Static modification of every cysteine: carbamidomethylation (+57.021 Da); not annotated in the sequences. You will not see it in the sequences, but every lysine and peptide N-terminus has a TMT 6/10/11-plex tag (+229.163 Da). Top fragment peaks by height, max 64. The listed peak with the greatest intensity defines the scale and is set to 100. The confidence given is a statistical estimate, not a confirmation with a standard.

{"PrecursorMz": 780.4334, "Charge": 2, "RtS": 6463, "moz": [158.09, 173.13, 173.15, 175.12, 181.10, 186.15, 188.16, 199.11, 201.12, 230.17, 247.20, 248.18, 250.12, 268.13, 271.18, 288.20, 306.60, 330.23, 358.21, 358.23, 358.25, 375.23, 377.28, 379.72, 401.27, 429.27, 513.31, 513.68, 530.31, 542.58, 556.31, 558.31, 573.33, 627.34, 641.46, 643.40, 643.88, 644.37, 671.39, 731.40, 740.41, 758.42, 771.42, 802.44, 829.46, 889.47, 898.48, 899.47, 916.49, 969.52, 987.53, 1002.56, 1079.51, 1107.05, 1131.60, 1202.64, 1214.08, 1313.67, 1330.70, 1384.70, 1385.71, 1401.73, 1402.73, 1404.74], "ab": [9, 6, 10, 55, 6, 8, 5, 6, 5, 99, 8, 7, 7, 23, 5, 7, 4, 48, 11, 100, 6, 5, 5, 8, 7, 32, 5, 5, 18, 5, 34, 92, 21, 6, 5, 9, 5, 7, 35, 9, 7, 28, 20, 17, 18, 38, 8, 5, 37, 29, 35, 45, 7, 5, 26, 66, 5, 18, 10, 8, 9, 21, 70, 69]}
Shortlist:
* QAEISASAPTSLR - 99%
Modifications: only the fixed ones | Monoisotopic mass: 1558.8518 Da | Source protein: Sex hormone-binding globulin (SHBG, P04278) | Species: Homo sapiens | Order taken from the database: P9-T10
Fragment matches:
158.09,y1-NH3
173.13,IS-CO internal
175.12,y1
181.10,PT-H2O internal
199.11,PT internal
201.12,IS internal
230.17,intact tag
271.18,y2-NH3
288.20,y2
330.23,a1
358.21,y3-NH3
358.23,b1
375.23,y3
401.27,a2
429.27,b2
530.31,a3
556.31,y5-NH3
558.31,b3
573.33,y5
627.34,y6-NH3
643.40,a4
644.37,y6
671.39,b4
731.40,y7
740.41,b5-H2O
758.42,b5
771.42,p-H2O++
802.44,y8
829.46,b6
889.47,y9
898.48,b7-H2O
899.47,b7-NH3
916.49,b7
969.52,b8-H2O
987.53,b8
1002.56,y10
1131.60,y11
1202.64,y12

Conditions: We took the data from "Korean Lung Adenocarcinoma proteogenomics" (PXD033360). The sample was prepared from Homo sapiens. Experimental condition: material: lung tissue; clinical group: never-smoker lung adenocarcinoma without EGFR or ALK alteration; extract: tryptic peptides, high-pH reversed-phase fraction, global proteome; fraction: 3. Proteins were cut into peptides with trypsin. Spectra were acquired by HCD fragmentation; the instrument was Q Exactive.